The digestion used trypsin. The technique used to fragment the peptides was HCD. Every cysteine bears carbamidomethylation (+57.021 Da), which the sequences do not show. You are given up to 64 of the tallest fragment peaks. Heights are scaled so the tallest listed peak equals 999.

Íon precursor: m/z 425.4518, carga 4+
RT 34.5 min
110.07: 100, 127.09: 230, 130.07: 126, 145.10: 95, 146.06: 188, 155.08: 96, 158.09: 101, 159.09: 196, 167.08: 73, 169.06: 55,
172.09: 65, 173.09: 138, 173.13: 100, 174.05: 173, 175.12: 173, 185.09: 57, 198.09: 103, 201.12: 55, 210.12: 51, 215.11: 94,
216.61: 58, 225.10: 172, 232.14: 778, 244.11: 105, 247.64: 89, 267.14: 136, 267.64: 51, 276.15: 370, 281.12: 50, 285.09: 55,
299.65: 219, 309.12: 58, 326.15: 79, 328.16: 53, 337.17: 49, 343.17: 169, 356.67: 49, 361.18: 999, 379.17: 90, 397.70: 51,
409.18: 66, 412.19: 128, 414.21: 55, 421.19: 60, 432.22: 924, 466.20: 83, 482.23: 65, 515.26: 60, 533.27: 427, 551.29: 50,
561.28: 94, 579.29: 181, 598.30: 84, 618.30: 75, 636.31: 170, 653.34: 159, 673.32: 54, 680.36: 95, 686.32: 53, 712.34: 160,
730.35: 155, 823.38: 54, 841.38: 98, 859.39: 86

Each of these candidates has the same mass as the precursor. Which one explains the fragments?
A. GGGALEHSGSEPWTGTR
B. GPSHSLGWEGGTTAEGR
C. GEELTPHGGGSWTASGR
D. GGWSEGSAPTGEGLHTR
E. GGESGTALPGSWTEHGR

Selected: B, GPSHSLGWEGGTTAEGR. In terms of matched b and y ions, the counts are 1 for A, 11 for B, 2 for C, 1 for D and 3 for E.

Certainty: near certain
What each peak is: 110.07: H immonium; 127.09: a2; 145.10: int TA-28; 155.08: b2; 158.09: y1-17; 159.09: W immonium; 167.08: int PS-18; 172.09: y3-18(2+); 173.09: int TA; 173.13: int SL-28; 175.12: y1; 185.09: int PS; 201.12: int SL; 215.11: y2-17; 216.61: y4(2+); 225.10: int SH; 232.14: y2; 244.11: int GW; 337.17: y7-18(2+); 343.17: y3-18; 361.18: y3; 379.17: b4; 409.18: int PSHS; 414.21: y4-18; 421.19: parent-17(4+); 432.22: y4; 466.20: b5; 515.26: y5-18; 533.27: y5; 551.29: a6; 561.28: b6-18; 579.29: b6; 618.30: b7-18; 636.31: b7; 673.32: y7-18; 730.35: y8-18; 859.39: y9-18